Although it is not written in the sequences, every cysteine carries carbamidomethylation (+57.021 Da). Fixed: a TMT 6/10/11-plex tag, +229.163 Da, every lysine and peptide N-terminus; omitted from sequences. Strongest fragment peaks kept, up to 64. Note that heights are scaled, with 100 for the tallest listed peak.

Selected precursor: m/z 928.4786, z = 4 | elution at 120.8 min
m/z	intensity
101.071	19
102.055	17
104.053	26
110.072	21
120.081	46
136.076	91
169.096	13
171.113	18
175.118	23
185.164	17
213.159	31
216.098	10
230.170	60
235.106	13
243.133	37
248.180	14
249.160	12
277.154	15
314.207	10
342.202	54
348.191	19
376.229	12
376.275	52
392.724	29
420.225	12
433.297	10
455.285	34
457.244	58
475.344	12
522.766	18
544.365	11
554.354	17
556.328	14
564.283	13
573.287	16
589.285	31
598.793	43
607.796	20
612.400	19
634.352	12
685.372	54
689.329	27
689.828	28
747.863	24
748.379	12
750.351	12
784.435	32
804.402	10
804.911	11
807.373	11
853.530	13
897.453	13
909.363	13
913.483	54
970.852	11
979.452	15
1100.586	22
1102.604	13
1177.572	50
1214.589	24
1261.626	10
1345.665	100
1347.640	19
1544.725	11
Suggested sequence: APSAEVEMTSYVLLAYLVAQPAPTSEELTSASR (confidence 0.90)
Molecular formula: C161[13C]4H265N38[15N]O55S
Monoisotopic mass: 3709.8963 Da
Error: -3.0 ppm
Explained intensity: 43%
Backbone bonds with an ion: 11 of 32
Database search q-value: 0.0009
Protein match: Alpha-2-macroglobulin (A2M, A0A8C0PDB0)
Precursor neutral mass: 3709.885 Da
Stretches of unproven order: A1-A4, M8-V18, A19-Q20, P21-A22, P23-T24, S25-E27, L28-T29, S30-S32
Interpreted peaks: Imm-Q (101.071), Imm-E (102.055), Imm-M (104.053), Imm-Y (136.076), y1+ (175.118), tag ion (230.170), internal-LAY (348.191), y4+ (420.225), b4+ (556.328), y11++ (589.285), y6+ (634.352), b5+ (685.372), b6+ (784.435), b7+ (913.483), y9+ (979.452), y21-NH3++ (1100.586), y11+ (1177.572), b10-H2O+ (1214.589), y13+ (1345.665), y15+ (1544.725)

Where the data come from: The biological source of the sample is Canis lupus familiaris. Sample details: material: cerebrospinal fluid; multiplexed groups: intervertebral disc herniation and healthy control, with pooled internal standard. Proteolytic enzyme: trypsin. Recorded on Q Exactive Plus.